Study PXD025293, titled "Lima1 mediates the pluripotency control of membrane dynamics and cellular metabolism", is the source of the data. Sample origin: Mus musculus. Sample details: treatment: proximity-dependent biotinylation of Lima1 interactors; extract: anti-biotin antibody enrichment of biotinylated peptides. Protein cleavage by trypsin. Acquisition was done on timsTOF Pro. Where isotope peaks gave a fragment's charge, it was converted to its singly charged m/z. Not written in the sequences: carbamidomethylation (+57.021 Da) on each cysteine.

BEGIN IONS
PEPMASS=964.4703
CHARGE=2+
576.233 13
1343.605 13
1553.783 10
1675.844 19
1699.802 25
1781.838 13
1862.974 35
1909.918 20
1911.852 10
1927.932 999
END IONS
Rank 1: HDWHQTGGEVTISVYAK
Est. probability: 60%
Other candidates: -
Precursor neutral mass: 1926.926 Da
Identified fragments: 576.233: b4 | 1343.605: b12-H2O | 1675.844: y15 | 1781.838: b16 | 1927.932: prec